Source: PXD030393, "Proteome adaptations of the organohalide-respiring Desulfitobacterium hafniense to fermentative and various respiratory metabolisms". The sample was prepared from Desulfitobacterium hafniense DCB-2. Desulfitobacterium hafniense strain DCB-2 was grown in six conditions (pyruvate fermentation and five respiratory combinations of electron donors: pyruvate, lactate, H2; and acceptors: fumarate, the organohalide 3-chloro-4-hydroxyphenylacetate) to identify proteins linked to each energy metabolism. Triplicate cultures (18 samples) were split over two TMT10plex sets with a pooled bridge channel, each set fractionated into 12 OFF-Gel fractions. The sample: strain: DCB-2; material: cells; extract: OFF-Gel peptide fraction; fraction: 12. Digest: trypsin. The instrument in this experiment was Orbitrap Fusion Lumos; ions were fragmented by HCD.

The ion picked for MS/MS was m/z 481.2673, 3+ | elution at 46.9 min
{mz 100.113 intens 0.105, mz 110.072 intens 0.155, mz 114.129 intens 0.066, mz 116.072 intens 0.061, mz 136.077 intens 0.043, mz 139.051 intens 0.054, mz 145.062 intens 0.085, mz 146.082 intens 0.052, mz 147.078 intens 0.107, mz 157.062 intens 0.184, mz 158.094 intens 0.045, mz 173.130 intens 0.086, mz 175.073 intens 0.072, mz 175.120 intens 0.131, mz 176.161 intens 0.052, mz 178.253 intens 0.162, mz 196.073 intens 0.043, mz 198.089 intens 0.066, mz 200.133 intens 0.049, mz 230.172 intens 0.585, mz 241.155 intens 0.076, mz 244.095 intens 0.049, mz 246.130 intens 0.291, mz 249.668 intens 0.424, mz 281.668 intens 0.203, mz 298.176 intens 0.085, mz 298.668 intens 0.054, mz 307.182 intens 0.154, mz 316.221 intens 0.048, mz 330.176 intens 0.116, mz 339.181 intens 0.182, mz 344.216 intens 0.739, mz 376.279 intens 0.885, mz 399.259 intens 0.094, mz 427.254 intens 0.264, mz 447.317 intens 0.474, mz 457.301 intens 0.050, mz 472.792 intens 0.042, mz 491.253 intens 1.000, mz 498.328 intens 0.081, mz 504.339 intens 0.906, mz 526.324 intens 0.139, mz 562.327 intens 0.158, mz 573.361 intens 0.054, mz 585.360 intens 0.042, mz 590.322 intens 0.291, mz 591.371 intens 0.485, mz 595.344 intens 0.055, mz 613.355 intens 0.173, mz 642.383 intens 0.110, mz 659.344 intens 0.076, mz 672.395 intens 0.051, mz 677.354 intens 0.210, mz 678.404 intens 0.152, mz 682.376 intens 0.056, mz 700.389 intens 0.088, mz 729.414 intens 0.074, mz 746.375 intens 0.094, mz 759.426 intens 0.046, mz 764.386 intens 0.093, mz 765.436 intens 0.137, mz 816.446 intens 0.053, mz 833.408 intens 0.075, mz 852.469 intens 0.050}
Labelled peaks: 376.279 (y1 +K[TMT6plex]); 447.317 (y2 +A); 504.339 (y3 +G); 591.371 (y4 +S); 678.404 (y5 +S); 765.436 (y6 +S); 852.469 (y7 +S); 344.216 (b1 +[TMT6plex]-N); 491.253 (b2 +M[Oxidation]); 590.322 (b3 +V); 677.354 (b4 +S); 764.386 (b5 +S); 573.361 (y4-H2O); 427.254 (b2-CH4SO); 526.324 (b3-CH4SO); 613.355 (b4-CH4SO); 659.344 (b4-H2O); 700.389 (b5-CH4SO); 746.375 (b5-H2O); 833.408 (b6-H2O); 316.221 (a1); 562.327 (a3); 145.062 (SG internal); 147.078 (SS-CO internal); 157.062 (SS-H2O internal); 175.073 (SS internal); 230.172 (tag ion)
Best candidate: [TMT6plex]-NM[Oxidation]VSSSSGAK[TMT6plex] (99%)
PTMs: a TMT 6/10/11-plex tag on the N-terminus, oxidation on M2 and a TMT 6/10/11-plex tag on K10
Calculated monoisotopic mass: 1440.7648 Da
Error: +10.6 ppm
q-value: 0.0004
From protein: PAS modulated sigma54 specific transcriptional regulator, Fis family (Dhaf_1867, B8FQL8)
Taxon: Desulfitobacterium hafniense
Residues whose order the peaks leave open: none